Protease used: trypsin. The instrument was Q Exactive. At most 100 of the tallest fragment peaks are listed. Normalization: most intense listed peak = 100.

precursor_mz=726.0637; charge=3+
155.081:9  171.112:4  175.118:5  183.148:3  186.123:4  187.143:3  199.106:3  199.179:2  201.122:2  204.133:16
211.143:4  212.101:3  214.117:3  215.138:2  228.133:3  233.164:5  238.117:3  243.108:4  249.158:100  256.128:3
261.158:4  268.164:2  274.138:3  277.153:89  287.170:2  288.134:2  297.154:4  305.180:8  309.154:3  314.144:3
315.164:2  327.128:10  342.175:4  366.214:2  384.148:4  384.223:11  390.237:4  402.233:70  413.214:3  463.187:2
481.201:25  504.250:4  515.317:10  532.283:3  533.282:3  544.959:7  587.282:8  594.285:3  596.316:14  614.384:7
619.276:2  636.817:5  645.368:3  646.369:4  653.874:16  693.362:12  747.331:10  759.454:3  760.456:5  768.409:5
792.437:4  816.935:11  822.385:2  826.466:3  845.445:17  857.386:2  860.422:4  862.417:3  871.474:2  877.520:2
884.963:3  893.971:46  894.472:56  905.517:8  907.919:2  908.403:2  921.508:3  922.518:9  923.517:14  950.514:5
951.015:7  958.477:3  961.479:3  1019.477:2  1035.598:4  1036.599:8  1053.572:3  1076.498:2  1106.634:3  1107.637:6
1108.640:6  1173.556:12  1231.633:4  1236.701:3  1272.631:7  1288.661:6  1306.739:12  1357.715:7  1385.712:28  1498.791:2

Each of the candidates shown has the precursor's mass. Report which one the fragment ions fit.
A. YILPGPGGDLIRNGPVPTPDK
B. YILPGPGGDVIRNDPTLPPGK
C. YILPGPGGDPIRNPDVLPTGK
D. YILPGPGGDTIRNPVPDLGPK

Selected: C, YILPGPGGDPIRNPDVLPTGK. The counts of b and y ions that match are 9 for A, 10 for B, 15 for C and 9 for D.

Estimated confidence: 0.99
Assignments:
a2: 249.158
b2: 277.153
y4: 402.233
y18(2+) isotope: 894.472
y18(2+): 893.971
int(PGPGGD): 481.201
y17(2+): 845.445
y12(2+): 653.874
y2: 204.133
y18(3+): 596.316
int(PIRNPD): 693.362
y12: 1306.739
y16(2+): 816.935
y4-H2O: 384.223
y5: 515.317
int(NPD): 327.128
int(PG): 155.081
y3: 305.180
y19(2+) isotope: 951.015
y6: 614.384
y15(2+): 768.409
y19(2+): 950.514
b3: 390.237
y2-H2O: 186.123
int(PT-CO): 171.112
int(LP): 211.143
int(LP-CO): 183.148
int(PT): 199.106
y18-H2O(2+): 884.963
y8: 826.466
int(PTG-H2O): 238.117
int(PTG): 256.128
int(NP): 212.101
int(PGPG): 309.154
y3-H2O: 287.170
int(LPG): 268.164